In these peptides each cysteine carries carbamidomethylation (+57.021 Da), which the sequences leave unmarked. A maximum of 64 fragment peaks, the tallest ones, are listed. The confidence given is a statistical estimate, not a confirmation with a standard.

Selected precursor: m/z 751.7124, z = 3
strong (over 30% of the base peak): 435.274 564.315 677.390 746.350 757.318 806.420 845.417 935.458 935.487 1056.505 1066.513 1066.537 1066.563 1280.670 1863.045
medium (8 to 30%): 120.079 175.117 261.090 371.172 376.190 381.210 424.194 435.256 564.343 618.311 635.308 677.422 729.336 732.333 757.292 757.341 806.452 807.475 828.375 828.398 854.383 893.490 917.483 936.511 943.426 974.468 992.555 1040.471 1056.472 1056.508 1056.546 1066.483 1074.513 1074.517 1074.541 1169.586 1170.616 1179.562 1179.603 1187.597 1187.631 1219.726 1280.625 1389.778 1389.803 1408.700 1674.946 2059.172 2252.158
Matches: {"IDFQNQVQTLMEELEFLR": 0.99}
Mods: none
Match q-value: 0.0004
Source protein: Intermediate filament tail domain protein (A0A0K0EN92)
Location: 237-254
Residues whose order the peaks leave open: I1-F3, Q4-Q6, F16-L17
Peaks accounted for: y1 +R 175.117, y3 +FL 435.274, y4 +E 564.315, y5 +L 677.390, y6 +E 806.452, y7 +E 935.487, y8 +M 1066.513, y9 +L 1179.603, y10 +T 1280.670, y11 +Q 1408.700, b3 +IDF 376.190, b6 +QNQ 746.350, b7 +V 845.417, b9 +QT 1074.517, b10 +L 1187.597, y7-H2O 917.483, b7-NH3 828.398, b9-H2O 1056.508, b10-H2O 1169.586, int QNQ 371.172, Imm-F 120.079

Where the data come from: The biological material was derived from Strongyloides stercoralis. Experimental condition: material: infective third-stage larvae (iL3); time: 3 days agar plate culture; extract: RapiGest SF in TEAB lysate, tryptic digest. The digesting enzyme was trypsin. The measurements were made on TripleTOF 5600.